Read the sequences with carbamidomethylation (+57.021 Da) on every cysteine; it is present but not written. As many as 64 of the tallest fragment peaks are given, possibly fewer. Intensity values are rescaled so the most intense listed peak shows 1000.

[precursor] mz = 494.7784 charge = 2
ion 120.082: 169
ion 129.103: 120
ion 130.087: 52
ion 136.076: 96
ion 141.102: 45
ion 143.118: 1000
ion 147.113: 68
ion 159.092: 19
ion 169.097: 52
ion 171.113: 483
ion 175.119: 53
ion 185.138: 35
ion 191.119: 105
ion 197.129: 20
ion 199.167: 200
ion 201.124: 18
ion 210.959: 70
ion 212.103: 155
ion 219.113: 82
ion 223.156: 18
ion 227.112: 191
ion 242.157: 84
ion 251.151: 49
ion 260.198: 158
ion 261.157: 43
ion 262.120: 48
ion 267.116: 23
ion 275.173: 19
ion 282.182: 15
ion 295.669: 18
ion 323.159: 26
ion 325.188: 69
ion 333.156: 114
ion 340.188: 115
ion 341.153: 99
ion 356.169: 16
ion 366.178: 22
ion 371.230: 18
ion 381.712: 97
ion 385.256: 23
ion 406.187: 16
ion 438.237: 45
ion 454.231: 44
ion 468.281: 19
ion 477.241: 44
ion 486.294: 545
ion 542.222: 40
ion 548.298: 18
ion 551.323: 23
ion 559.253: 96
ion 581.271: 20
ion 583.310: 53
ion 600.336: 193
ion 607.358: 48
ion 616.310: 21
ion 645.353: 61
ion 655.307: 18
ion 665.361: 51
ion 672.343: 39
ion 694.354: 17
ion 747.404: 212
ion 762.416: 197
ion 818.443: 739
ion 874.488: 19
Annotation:
147.113: y1 +K
260.198: y2 +L
486.294: y4 +PE
600.336: y5 +N
747.404: y6 +F
818.443: y7 +A
171.113: b2 +AV
129.103: y1-H2O
130.087: y1-NH3
371.230: y3-H2O
468.281: y4-H2O
583.310: y5-NH3
143.118: a2
191.119: int(AF-CO)
212.103: int(NP)
219.113: int(AF)
262.120: int(FN)
333.156: int(AFN)
340.188: int(PEL)
454.231: int(NPEL)
120.082: imm. F
Match: AVAFNPELK
Posterior probability: 0.99
Other possibilities: none
Modifications: none
Chemical formula: C46H73N11O13
Explained intensity: 67%
Protein match: Cfa, cyclopropane-fatty-acyl-phospholipid synthase (cfa, Q57ER6)
Protein positions: 50-58
Taxon: Brucella abortus
Neutral mass: 987.542 Da
Order taken from the database: A1-V2, P6-E7
Probable co-eluting peptide: ILPNIYQK, charge 2, m/z 494.80; its peaks: y2 275.173, y3 438.237, y4 551.323, y5 665.361, y6 762.416

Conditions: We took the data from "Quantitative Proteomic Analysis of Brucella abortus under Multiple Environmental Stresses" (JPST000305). Material from Brucella abortus was analysed. Sample conditions: strain: 104-M; material: cells. The proteins underwent trypsin digestion. Analysis was carried out on Q Exactive.